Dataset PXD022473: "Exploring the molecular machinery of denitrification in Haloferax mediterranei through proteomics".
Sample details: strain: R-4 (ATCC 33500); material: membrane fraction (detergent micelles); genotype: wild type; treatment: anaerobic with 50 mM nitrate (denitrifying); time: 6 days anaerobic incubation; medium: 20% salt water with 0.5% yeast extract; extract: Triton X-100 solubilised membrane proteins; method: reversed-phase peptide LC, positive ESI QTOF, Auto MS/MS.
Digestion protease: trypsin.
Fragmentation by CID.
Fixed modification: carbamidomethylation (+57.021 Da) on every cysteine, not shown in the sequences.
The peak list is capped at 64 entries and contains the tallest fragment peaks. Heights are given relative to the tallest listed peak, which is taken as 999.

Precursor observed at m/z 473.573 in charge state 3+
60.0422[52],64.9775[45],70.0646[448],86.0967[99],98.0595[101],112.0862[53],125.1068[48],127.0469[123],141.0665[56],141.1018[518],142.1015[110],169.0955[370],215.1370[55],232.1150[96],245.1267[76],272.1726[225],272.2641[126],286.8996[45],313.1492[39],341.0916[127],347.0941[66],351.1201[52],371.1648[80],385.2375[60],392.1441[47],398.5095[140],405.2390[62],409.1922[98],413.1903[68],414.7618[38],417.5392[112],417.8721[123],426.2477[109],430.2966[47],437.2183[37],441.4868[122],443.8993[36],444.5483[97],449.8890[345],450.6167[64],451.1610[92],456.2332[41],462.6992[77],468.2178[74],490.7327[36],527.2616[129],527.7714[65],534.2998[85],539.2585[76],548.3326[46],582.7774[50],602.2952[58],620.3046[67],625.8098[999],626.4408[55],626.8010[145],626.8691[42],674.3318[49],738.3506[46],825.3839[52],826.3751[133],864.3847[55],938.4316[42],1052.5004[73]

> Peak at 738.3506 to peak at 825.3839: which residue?
Delta = 87.0333; match: serine (S) (residue mass 87.0320).

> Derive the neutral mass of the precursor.
Mass (neutral) 1417.697 Da, computed as (m/z − 1.00728) × 3.

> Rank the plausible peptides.
  APPTNLSEHAEPR	high

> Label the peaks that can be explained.
272.1726	y(2)
738.3506	y(6)
825.3839	y(7)
413.1903	y(7)++
1052.5004	y(9)
625.8098	y(11)++
417.5392	y(11)+++
674.3318	y(12)++
449.8890	y(12)+++
169.0955	b(2)
141.1018	a(2)
313.1492	PTN internal
70.0646	imm(P)
86.0967	imm(L/I)
112.0862	imm(R-NH3)
417.8721	y(11)+++ isotope